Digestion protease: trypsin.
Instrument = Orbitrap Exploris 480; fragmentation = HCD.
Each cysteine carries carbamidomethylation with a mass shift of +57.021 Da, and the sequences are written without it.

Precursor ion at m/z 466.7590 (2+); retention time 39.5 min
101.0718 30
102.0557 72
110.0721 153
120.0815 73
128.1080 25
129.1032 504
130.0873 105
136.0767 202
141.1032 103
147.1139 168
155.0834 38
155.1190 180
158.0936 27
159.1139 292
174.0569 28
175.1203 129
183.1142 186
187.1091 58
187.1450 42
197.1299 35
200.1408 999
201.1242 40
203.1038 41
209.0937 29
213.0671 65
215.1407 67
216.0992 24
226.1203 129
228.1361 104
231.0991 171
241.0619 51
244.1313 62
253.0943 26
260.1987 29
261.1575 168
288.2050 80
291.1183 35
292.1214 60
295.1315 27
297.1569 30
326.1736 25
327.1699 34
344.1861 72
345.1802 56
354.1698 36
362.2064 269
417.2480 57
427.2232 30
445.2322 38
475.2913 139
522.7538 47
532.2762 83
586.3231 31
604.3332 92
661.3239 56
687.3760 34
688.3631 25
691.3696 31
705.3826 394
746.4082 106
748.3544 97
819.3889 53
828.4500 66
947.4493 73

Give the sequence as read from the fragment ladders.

The uncharged mass of the precursor at m/z 466.7590 (2+) is 931.503 Da.

y-ion series, C-terminus onward, starting at 19.018 (water plus a proton):
y1 147.1139: +128.0961 = K
y2 261.1575: +114.0436 = N
y3 362.2064: +101.0489 = T
y4 475.2913: +113.0849 = L/I
y5 604.3332: +129.0419 = E
y6 705.3826: +101.0494 = T
Last y -> MH+ (whole peptide): 227.13 = a gap consistent with A + R, or L/I + N, or Q + V

Reading, N- to C-terminus: (227.13 Da)TELTNK (unresolved stretches are given as masses). L is written for L/I.

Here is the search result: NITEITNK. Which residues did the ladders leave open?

Gap 227.13 -> NI (227.127)
Peptide mass: 931.497 Da (calculated).

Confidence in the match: 0.99
Assigned peaks:
m/z 102.0557: immonium E
m/z 129.1032: y_1-H2O
m/z 130.0873: y_1-NH3
m/z 147.1139: y_1
m/z 187.1450: internal IT-CO
m/z 197.1299: internal IT-H2O
m/z 200.1408: a_2
m/z 203.1038: internal TE-CO
m/z 215.1407: internal IT
m/z 216.0992: internal TN
m/z 228.1361: b_2
m/z 231.0991: internal TE
m/z 244.1313: y_2-NH3
m/z 261.1575: y_2
m/z 344.1861: y_6-H2O++
m/z 345.1802: y_3-NH3
m/z 362.2064: y_3
m/z 445.2322: internal TEIT
m/z 475.2913: y_4
m/z 586.3231: y_5-H2O
m/z 604.3332: y_5
m/z 687.3760: y_6-H2O
m/z 688.3631: y_6-NH3
m/z 705.3826: y_6
Further peaks fit a co-eluting peptide: IDKPGAASEDELR [z=3] - y_1 175.1203, y_2 288.2050, y_3 417.2480, y_4 532.2762, y_5 661.3239, y_6 748.3544, y_7 819.3889, y_9 947.4493